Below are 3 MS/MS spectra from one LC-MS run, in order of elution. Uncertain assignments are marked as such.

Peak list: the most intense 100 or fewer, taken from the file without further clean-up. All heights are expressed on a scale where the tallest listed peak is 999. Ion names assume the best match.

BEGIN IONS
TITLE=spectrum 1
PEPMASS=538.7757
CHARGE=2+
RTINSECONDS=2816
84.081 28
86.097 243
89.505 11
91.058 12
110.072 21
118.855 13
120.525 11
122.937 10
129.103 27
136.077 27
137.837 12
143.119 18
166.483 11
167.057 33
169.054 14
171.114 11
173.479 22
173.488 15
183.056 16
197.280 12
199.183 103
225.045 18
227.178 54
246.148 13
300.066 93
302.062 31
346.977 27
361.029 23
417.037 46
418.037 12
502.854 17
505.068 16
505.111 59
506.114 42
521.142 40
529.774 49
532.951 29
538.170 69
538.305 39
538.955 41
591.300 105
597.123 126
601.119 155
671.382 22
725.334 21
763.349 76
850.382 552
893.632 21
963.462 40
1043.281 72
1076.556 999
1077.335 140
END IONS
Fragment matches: nothing assigned
Suggested sequence: unknown

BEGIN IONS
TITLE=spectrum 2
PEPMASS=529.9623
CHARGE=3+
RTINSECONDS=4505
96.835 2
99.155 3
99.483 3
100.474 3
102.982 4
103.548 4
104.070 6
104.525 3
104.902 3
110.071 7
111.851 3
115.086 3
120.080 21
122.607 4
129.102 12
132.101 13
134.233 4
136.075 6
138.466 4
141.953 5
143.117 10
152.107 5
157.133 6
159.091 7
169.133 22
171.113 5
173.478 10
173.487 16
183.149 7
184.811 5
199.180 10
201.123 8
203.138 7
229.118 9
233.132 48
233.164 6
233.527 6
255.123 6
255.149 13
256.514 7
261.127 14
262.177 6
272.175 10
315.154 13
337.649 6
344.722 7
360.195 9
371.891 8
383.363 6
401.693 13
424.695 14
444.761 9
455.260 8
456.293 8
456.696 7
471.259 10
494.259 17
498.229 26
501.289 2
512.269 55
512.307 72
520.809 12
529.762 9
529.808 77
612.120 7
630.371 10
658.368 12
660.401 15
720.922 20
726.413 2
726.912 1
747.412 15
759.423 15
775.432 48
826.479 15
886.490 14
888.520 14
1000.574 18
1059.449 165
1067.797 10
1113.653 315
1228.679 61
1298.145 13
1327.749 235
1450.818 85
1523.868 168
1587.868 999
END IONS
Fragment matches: 120.080 -> F immonium | 132.101 -> y1 | 203.138 -> y2 | 233.132 -> a2 | 261.127 -> b2 | 360.195 -> b3 | 456.293 -> y4 | 658.368 -> int PLRSGF | 720.922 -> y13(2+) | 747.412 -> y7 | 886.490 -> y8-NH3 | 1113.653 -> y10 | 1228.679 -> y11 | 1327.749 -> y12 | 1587.868 -> p
Suggested sequence: M[+15.9949]IVDPLRSGFPRAL
Estimated probability: 0.90
Organism: Homo sapiens
Stretches of unproven order: P5-R7, S8-F10, P11-R12

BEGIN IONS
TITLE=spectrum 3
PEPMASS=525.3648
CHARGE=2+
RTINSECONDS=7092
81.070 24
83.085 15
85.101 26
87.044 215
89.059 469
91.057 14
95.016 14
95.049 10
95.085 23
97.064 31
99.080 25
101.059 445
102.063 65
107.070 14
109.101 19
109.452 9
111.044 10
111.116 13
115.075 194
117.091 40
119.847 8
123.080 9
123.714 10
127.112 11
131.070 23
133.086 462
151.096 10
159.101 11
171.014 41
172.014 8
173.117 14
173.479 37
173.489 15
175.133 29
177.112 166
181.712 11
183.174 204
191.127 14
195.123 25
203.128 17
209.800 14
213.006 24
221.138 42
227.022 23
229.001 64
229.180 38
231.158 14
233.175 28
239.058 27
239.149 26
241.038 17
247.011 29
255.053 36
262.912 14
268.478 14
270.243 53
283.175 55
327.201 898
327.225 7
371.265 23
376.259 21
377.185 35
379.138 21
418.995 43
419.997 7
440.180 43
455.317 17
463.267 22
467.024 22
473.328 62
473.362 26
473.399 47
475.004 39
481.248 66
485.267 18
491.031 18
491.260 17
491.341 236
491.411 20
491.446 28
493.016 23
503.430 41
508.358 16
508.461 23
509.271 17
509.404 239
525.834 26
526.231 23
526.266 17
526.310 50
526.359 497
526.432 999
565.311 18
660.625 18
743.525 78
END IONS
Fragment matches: nothing assigned
Suggested sequence: not identified

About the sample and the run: Species of origin: Homo sapiens. The samples were not digested with a protease. Run on Orbitrap Fusion.